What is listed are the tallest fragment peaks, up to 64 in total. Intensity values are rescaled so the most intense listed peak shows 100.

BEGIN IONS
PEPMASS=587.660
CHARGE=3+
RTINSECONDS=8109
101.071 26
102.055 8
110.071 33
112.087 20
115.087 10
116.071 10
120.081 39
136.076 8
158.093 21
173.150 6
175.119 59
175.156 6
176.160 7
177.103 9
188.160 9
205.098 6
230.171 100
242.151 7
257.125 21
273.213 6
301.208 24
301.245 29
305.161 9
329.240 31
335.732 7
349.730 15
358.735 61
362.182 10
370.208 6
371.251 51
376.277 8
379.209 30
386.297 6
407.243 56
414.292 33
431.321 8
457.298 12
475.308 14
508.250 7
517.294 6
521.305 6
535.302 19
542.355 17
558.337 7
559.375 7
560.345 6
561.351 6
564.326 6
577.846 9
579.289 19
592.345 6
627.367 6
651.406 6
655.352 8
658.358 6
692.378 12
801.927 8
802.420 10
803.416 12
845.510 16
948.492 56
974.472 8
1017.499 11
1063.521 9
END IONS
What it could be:
1. (+229.16)-ALQRN(+0.98)GAQIAEGFR | 0.99
Elemental formula: C73[13C]4H126N23[15N]O23
Calculated monoisotopic mass: 1759.9532 Da
Backbone bonds with an ion: 10 of 13
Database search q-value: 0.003
Protein: RNA-binding protein 34 (Rbm34, Q8C5L7)
Protein positions: 263-276
Assignments:
immonium Q: 101.071
immonium E: 102.055
immonium R-NH3: 112.087
immonium F: 120.081
y1-NH3: 158.093
y1: 175.119
internal GF-CO: 177.103
internal GF: 205.098
tag ion: 230.171
internal LQ: 242.151
internal GAQ: 257.125
a1: 273.213
b1: 301.208
y2-NH3: 305.161
b4++: 349.730
y3-NH3: 362.182
internal GAQI: 370.208
y3: 379.209
a2: 386.297
b5++: 407.243
b2: 414.292
y4: 508.250
b8++: 535.302
b3: 542.355
y5: 579.289
b10++: 627.367
y6: 692.378
y7-H2O: 802.420
y9: 948.492
y10: 1063.521

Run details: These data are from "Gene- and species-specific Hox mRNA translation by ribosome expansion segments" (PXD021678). Organism(s): Mus musculus. Recorded for this sample: strain: C3H/10T1/2; material: cell lysate; extract: 4xS1m aptamer RNA pulldown, RNase A eluate. The enzyme used for digestion was trypsin. Precursors were fragmented using HCD; instrument: LTQ Orbitrap Elite.